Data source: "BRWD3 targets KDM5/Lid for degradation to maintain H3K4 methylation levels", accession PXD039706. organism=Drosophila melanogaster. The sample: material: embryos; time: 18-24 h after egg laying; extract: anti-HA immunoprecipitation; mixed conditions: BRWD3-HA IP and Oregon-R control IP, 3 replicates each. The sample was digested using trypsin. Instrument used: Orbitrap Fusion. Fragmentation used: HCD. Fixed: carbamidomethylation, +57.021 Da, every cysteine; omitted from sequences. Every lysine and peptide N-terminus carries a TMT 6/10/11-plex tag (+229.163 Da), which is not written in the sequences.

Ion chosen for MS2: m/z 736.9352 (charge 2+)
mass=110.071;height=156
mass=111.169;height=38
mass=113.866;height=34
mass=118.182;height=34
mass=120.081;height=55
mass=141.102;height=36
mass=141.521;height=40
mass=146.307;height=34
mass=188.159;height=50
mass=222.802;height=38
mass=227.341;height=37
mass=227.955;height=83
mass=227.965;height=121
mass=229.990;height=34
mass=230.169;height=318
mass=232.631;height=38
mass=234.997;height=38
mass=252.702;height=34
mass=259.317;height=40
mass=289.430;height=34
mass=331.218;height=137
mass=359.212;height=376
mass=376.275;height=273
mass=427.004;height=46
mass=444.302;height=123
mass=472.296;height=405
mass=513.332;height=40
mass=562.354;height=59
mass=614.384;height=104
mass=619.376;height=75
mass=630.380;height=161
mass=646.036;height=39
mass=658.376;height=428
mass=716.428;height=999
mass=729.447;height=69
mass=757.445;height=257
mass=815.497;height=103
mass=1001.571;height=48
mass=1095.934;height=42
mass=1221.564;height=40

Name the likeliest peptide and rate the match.
EIWVPGWK
Est. probability: 99%

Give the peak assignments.
716.428 -> y4, 658.376 -> b3, 472.296 -> b2, 359.212 -> b1, 230.169 -> cleaved tag, 376.275 -> y1, 757.445 -> b4, 630.380 -> a3, 331.218 -> a1, 444.302 -> a2, 815.497 -> y5, 619.376 -> y3, 729.447 -> a4, 562.354 -> y2, 1001.571 -> y6

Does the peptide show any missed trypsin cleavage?
There are none.

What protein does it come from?
IP17715p (Dmel\CG15615, A1ZAJ7), residues 254 to 261.

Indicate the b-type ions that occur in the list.
b1, b2, b3 and b4.

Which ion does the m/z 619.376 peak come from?
The m/z 619.376 peak is y3, meaning the last 3 residues (GWK), charge 1+.